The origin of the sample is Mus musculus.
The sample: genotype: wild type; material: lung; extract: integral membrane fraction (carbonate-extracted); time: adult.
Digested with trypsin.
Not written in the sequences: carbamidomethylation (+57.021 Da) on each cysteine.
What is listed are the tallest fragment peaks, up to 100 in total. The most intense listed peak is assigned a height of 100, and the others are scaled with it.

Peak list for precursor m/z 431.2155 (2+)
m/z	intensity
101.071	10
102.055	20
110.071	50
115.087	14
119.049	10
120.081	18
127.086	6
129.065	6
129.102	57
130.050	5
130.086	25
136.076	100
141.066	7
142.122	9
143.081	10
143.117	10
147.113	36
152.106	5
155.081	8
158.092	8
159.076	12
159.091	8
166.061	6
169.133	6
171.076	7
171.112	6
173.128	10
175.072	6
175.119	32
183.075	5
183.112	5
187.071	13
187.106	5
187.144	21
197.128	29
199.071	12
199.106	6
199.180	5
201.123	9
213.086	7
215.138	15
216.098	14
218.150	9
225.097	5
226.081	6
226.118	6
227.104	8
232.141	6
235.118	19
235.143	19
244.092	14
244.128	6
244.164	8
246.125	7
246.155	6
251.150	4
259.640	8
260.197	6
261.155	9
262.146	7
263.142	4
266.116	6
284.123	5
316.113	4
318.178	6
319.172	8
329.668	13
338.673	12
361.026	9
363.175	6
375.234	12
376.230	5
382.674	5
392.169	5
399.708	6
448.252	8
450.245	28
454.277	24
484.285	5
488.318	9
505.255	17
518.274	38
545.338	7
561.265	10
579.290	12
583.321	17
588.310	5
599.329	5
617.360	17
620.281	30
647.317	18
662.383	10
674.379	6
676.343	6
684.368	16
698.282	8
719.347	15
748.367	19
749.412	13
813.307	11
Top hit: AAVDLCGR (fairly high, 90%)
Elemental formula: C34H60N12O12S | Theoretical neutral mass: 860.4174 Da | Precursor error: -1.1 ppm | From protein: Trafficking protein particle complex subunit 12 (Trappc12, Q8K2L8) | Location: 457-464 | Species: Mus musculus | Precursor neutral mass: 860.416 Da
Peak labels: y1 = 175.119; y5 = 620.281; y4 = 505.255; y6 = 719.347; a2 = 115.087; b2 = 143.081; y1-NH3 = 158.092; y2 = 232.141; y3 = 392.169
Apparently also in the isolation window: EGPEGFAR [z=2] - b2 = 187.071; y2 = 246.155; b3 = 284.123; y4 = 450.245; y5 = 579.290; y6 = 676.343